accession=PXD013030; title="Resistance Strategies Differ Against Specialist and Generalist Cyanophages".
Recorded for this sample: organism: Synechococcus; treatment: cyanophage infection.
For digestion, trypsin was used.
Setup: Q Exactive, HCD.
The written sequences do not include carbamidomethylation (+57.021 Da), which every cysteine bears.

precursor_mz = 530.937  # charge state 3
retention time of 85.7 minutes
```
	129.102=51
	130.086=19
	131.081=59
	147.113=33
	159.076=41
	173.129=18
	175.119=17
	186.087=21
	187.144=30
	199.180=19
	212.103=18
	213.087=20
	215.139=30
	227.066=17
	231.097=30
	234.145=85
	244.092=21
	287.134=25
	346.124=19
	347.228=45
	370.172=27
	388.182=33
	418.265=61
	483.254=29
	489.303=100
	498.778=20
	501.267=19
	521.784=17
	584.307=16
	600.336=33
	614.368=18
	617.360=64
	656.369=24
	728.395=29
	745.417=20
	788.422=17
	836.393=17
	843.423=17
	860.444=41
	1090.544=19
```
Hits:
1) SAQTLTEDQQAALSK: high, 99%
Modifications: none | Molecular formula: C65H111N19O27 | Theoretical neutral mass: 1589.7897 Da | Explained intensity: 82% | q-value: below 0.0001 | Observed mass: 1589.789 Da
Fragment annotation:
ion	m/z
y1	147.113
y2	234.145
y3	347.228
y4	418.265
y5	489.303
y6	617.360
y7	745.417
y8	860.444
y10	1090.544
b2	159.076
b3	287.134
b4	388.182
b5	501.267
y1-H2O	129.102
y1-NH3	130.086
y6-NH3	600.336
y7-NH3	728.395
y8-NH3	843.423
b4-H2O	370.172
b5-H2O	483.254
b6-H2O	584.307
a2	131.081
internal TL-CO	187.144
internal TE-H2O	213.087
internal TL	215.139
internal TE	231.097
internal DQ	244.092
internal TED	346.124